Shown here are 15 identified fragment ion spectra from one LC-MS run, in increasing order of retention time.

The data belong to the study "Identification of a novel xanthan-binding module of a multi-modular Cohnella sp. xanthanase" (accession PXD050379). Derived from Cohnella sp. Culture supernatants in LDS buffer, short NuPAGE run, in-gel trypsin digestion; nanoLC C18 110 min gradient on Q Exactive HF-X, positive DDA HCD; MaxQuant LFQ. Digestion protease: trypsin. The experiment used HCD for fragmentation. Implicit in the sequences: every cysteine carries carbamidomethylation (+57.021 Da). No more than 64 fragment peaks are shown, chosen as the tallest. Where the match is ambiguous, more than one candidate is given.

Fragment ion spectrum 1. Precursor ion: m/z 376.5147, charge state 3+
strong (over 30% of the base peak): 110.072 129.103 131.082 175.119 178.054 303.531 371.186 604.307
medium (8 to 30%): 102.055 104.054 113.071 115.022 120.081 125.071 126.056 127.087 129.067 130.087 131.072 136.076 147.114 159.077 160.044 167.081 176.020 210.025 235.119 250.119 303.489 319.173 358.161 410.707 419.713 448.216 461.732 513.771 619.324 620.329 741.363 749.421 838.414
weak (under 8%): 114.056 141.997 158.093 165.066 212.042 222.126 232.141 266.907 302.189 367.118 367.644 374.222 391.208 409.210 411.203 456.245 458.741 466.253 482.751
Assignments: 104.054 [imm(M)], 110.072 [imm(H)], 131.082 [a2], 158.093 [y1-NH3], 159.077 [b2], 175.119 [y1], 235.119 [internal PH], 371.186 [y7²⁺], 391.208 [internal PHGV], 410.707 [y8-H2O²⁺], 411.203 [y8-NH3²⁺], 419.713 [y8²⁺], 448.216 [y4], 604.307 [y6], 741.363 [y7], 838.414 [y8]
Proposed sequence: SAMPHGVASDR - 0.99

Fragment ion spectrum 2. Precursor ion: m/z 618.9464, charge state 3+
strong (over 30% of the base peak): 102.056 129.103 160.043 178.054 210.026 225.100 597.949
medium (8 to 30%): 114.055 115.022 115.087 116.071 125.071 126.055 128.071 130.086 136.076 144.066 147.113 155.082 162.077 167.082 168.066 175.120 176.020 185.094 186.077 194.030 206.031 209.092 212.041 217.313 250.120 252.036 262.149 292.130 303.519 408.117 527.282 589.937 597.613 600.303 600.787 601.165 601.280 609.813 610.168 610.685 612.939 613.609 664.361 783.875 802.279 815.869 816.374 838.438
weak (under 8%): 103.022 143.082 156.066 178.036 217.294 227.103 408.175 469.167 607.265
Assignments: 102.056 [imm(E)], 129.103 [y1-H2O], 130.086 [y1-NH3], 136.076 [imm(Y)], 147.113 [y1], 225.100 [b2], 469.167 [b4], 527.282 [y9²⁺], 589.937 [y15³⁺], 597.613 [precursor-CH4SO³⁺], 612.939 [precursor-H2O³⁺], 783.875 [y14-CH4SO²⁺], 802.279 [b7], 815.869 [y14²⁺], 816.374 [y14²⁺ 13C], 838.438 [y7]
Proposed sequence: SHEDM(ox)ADSKYQALSEK - 0.90

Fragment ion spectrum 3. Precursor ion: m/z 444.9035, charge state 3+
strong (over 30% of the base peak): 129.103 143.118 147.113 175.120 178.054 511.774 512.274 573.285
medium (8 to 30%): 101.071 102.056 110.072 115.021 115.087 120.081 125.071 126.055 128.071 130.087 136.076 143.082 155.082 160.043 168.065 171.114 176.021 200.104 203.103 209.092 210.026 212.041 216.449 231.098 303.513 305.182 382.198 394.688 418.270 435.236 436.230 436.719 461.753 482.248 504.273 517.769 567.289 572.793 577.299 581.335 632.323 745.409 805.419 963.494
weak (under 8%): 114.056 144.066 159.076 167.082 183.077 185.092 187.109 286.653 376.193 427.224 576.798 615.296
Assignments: 101.071 [imm(Q)], 110.072 [imm(H)], 129.103 [y1-H2O], 130.087 [y1-NH3], 136.076 [imm(Y)], 143.118 [a2], 147.113 [y1], 171.114 [b2], 305.182 [y3], 418.270 [y4], 427.224 [b5], 482.248 [y9²⁺], 517.769 [y10²⁺], 572.793 [y11-H2O²⁺], 573.285 [y11-NH3²⁺], 581.335 [y5], 805.419 [y7], 963.494 [y9]
Proposed sequence: AVQAGTSHYLGTK - 0.99

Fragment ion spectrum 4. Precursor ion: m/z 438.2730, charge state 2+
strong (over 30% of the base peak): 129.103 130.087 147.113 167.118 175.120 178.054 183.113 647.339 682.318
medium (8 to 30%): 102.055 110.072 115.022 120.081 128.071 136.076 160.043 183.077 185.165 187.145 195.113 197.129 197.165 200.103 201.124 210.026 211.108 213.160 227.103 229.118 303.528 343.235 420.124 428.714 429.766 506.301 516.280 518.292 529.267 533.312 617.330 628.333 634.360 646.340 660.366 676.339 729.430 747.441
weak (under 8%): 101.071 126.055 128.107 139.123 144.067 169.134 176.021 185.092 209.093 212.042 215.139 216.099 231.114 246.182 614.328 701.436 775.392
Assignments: 101.071 [imm(Q)], 129.103 [y1-H2O], 130.087 [y1-NH3], 136.076 [imm(Y)], 147.113 [y1], 246.182 [y2], 343.235 [y3], 429.766 [precursor-NH3²⁺], 506.301 [y4], 516.280 [b4-NH3], 533.312 [b4], 617.330 [y5-NH3], 634.360 [y5], 701.436 [a6], 729.430 [b6], 747.441 [y6]
Proposed sequence: KLQYPVK - 0.99

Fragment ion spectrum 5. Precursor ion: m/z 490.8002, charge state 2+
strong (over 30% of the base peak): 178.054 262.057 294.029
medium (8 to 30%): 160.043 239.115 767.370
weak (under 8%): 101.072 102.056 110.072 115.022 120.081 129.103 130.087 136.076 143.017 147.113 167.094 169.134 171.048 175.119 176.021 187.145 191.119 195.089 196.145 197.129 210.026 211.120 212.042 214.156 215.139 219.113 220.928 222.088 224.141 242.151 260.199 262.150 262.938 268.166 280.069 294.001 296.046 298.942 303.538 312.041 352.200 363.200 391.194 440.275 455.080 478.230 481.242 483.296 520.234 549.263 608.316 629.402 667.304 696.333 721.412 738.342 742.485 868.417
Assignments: 101.072 [imm(Q)], 110.072 [imm(H)], 129.103 [y1-H2O], 130.087 [y1-NH3], 147.113 [y1], 211.120 [a2], 239.115 [b2], 260.199 [y2], 352.200 [b3], 440.275 [y7²⁺], 608.316 [b5], 629.402 [y5], 721.412 [b6], 742.485 [y6]
Proposed sequence: THIQQLLK - 0.90

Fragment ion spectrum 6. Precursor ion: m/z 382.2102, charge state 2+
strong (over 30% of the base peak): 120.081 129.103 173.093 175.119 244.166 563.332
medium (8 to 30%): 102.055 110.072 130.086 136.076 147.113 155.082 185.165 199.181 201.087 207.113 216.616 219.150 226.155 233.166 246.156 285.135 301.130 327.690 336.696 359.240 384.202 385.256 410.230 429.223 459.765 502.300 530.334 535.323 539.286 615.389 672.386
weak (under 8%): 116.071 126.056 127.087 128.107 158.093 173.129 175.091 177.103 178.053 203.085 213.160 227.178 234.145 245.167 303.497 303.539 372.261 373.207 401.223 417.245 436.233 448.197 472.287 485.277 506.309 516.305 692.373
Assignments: 102.055 [imm(E)], 120.081 [imm(F)], 158.093 [y1-NH3], 173.093 [a2], 175.119 [y1], 201.087 [b2], 246.156 [y2], 359.240 [y3], 373.207 [precursor-H2O²⁺], 506.309 [y4], 563.332 [y5], 692.373 [y6]
Proposed sequence: AEGFLAR - 0.95

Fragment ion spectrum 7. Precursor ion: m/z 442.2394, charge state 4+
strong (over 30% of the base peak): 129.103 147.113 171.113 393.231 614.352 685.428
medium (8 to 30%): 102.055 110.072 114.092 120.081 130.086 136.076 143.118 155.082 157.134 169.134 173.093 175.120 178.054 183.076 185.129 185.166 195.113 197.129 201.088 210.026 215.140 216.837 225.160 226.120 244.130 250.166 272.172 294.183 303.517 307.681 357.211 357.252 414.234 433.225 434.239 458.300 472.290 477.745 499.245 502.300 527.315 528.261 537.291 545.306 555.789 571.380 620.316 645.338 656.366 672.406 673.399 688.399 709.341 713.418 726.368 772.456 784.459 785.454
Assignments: 102.055 [imm(E)], 110.072 [imm(H)], 120.081 [imm(F)], 129.103 [y1-H2O], 130.086 [y1-NH3], 147.113 [y1], 197.129 [y3²⁺], 294.183 [y2], 414.234 [b4], 433.225 [y7-H2O²⁺], 499.245 [y8²⁺], 527.315 [b5], 555.789 [y9²⁺], 620.316 [y10²⁺], 645.338 [y5], 656.366 [b6]
Proposed sequence: ADKVLEINTHHDVFK - 0.99

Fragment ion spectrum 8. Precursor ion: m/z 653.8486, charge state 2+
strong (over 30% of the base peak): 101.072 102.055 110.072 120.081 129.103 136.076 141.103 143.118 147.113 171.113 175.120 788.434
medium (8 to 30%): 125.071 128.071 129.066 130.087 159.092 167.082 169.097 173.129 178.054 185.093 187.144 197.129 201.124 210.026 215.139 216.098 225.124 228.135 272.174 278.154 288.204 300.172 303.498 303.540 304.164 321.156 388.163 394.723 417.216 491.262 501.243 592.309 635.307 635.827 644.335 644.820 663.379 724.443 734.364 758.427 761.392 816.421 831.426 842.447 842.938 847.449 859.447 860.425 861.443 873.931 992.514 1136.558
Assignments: 120.081 [imm(F)], 129.103 [y1-H2O], 130.087 [y1-NH3], 143.118 [a2], 147.113 [y1], 171.113 [b2], 228.135 [b3], 394.723 [y8²⁺], 501.243 [b6-H2O], 592.309 [y6], 788.434 [y8], 992.514 [y10], 1136.558 [y12]
Proposed sequence: GIGSGFPVGAM(ox)LGK - 0.90

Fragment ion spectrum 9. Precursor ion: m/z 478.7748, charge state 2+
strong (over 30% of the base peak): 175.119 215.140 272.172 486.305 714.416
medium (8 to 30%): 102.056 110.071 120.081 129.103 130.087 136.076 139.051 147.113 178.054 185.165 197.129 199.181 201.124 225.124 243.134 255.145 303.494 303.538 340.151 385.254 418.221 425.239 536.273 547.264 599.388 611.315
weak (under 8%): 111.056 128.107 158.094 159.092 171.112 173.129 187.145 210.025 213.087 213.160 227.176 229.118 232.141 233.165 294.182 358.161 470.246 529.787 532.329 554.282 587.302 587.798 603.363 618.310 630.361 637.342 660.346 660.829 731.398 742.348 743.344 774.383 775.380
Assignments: 102.056 [a1], 158.094 [y1-NH3], 175.119 [y1], 201.124 [internal LD-CO], 215.140 [a2], 225.124 [b2-H2O], 229.118 [internal LD], 243.134 [b2], 255.145 [y2-NH3], 272.172 [y2], 340.151 [b3-H2O], 358.161 [b3], 385.254 [y3], 486.305 [y4], 554.282 [b5-H2O], 599.388 [y5], 714.416 [y6]
Proposed sequence: ELDITIPR - 0.99

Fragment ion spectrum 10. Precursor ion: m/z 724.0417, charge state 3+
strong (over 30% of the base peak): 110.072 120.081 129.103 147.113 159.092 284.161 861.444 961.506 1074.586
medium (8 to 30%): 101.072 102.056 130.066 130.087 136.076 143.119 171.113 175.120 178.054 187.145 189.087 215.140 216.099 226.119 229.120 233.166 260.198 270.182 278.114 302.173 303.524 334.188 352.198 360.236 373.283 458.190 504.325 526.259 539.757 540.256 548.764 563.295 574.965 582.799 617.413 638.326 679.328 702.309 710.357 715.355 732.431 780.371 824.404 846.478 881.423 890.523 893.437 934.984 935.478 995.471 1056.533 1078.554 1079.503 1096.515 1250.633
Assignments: 101.072 [imm(Q)], 110.072 [imm(H)], 120.081 [imm(F)], 129.103 [y1-H2O], 130.087 [y1-NH3], 136.076 [imm(Y)], 147.113 [y1], 189.087 [b2], 284.161 [b3-H2O], 302.173 [b3], 360.236 [y3], 638.326 [y5], 861.444 [y15²⁺], 934.984 [y16²⁺], 935.478 [y16²⁺ 13C], 1250.633 [y11]
Proposed sequence: STIFPQFVGHTFAVYDGRK - 0.90

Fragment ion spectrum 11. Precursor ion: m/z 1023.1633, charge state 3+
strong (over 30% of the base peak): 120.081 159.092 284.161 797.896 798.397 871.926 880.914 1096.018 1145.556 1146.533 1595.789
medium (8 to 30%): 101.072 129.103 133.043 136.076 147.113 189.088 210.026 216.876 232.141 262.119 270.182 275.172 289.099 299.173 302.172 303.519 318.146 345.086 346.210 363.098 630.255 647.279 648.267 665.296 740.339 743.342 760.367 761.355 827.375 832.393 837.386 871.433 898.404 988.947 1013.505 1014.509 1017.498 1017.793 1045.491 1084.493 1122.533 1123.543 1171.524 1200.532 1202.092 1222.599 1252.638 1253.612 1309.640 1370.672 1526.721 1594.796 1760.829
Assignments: 120.081 [imm(F)], 129.103 [y1-H2O], 147.113 [y1], 159.092 [imm(W)], 189.088 [b2], 262.119 [internal FN], 299.173 [internal NAI], 318.146 [b3-H2O], 647.279 [b6-H2O], 648.267 [b6-NH3], 665.296 [b6], 740.339 [y7], 760.367 [b7-H2O], 761.355 [b7-NH3], 827.375 [y8], 832.393 [y16²⁺], 880.914 [y17²⁺], 898.404 [y9], 988.947 [y19²⁺], 1017.498 [precursor-NH3³⁺], 1045.491 [y20²⁺], 1084.493 [y10], 1096.018 [y21²⁺], 1145.556 [y22²⁺], 1171.524 [y11], 1202.092 [y23²⁺], 1252.638 [y24²⁺], 1309.640 [y25²⁺], 1526.721 [y15], 1760.829 [y17]
Proposed sequence: STFNNTIVTITDPHGNAISWASSGNMGFK - 0.99

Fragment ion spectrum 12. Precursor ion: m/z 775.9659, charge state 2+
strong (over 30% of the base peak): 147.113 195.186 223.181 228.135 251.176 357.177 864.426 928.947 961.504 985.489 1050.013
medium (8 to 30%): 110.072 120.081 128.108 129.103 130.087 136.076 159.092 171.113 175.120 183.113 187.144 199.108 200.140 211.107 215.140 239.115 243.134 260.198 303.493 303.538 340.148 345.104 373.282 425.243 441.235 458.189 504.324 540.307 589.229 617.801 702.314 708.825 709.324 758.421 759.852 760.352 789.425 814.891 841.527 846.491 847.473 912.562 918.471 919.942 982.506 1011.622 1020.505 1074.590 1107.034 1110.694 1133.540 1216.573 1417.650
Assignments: 129.103 [y1-H2O], 130.087 [y1-NH3], 147.113 [y1], 171.113 [a2], 199.108 [b2], 260.198 [y2], 441.235 [b4], 540.307 [b5], 841.527 [y9], 912.562 [y10], 1011.622 [y11], 1110.694 [y12]
Proposed sequence: TPLEVVAGPLGVTGLK - 0.90

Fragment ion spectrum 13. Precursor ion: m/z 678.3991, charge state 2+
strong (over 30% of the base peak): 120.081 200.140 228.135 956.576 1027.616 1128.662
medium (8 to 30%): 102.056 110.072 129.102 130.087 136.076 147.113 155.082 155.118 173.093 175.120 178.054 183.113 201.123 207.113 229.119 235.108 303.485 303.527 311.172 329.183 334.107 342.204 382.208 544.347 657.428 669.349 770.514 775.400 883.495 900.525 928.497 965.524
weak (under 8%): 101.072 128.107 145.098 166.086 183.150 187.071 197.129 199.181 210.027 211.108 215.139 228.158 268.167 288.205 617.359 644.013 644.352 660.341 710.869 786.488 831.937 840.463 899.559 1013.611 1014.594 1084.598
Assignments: 101.072 [imm(Q)], 102.056 [imm(E)], 129.102 [y1-H2O], 130.087 [y1-NH3], 145.098 [internal TA-CO], 147.113 [y1], 155.082 [internal TA-H2O], 173.093 [internal TA], 187.071 [internal GE], 197.129 [internal LT-H2O], 200.140 [a2], 211.108 [b2-NH3], 215.139 [internal LT], 228.135 [b2], 311.172 [b3-H2O], 329.183 [b3], 382.208 [b4-H2O], 544.347 [y5], 657.428 [y6], 770.514 [y7], 883.495 [b9], 899.559 [y8], 956.576 [y9], 1027.616 [y10], 1128.662 [y11]
Proposed sequence: NLTAGEIIAQVVK - 0.99

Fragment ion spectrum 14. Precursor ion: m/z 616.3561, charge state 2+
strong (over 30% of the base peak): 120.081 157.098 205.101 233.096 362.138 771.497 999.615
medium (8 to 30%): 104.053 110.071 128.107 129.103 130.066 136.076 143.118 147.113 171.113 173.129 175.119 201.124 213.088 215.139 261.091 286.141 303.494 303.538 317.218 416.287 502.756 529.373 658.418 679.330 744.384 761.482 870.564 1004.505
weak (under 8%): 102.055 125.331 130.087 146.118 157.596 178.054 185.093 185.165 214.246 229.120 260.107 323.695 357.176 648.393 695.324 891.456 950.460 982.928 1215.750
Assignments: 102.055 [imm(E)], 104.053 [imm(M)], 129.103 [y1-H2O], 130.087 [y1-NH3], 143.118 [internal GL-CO], 147.113 [y1], 157.098 [internal VG], 171.113 [internal GL], 201.124 [internal EV-CO], 205.101 [a2], 229.120 [internal EV], 233.096 [b2], 261.091 [internal ME], 317.218 [y3], 362.138 [b3], 416.287 [y4], 529.373 [y5], 658.418 [y6], 771.497 [y7], 870.564 [y8], 999.615 [y9]
Proposed sequence: TMEVLELVGLK - 0.99

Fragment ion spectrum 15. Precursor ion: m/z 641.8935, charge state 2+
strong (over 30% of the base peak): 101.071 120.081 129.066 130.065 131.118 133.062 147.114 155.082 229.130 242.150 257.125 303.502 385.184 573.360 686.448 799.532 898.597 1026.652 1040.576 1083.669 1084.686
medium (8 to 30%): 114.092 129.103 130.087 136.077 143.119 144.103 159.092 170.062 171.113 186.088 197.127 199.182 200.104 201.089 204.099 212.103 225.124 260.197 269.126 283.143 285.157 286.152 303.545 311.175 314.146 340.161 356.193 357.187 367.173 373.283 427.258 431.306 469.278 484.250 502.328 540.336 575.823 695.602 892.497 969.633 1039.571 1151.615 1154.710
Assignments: 101.071 [a2], 129.066 [b2], 129.103 [y1-H2O], 130.087 [y1-NH3], 143.119 [internal AV-CO], 147.114 [y1], 171.113 [internal AV], 186.088 [internal AGG], 200.104 [b3], 201.089 [internal AE], 229.130 [a4], 257.125 [b4], 260.197 [y2], 285.157 [internal GGAV], 286.152 [a5], 314.146 [b5], 357.187 [a6], 367.173 [b6-H2O], 373.283 [y3], 385.184 [b6], 427.258 [internal LIAE], 484.250 [b7], 502.328 [y4], 573.360 [y5], 686.448 [y6], 799.532 [y7], 892.497 [b11-H2O], 898.597 [y8], 969.633 [y9], 1026.652 [y10], 1083.669 [y11], 1154.710 [y12]
Proposed sequence: GAAGGAVLIAELLK - 0.99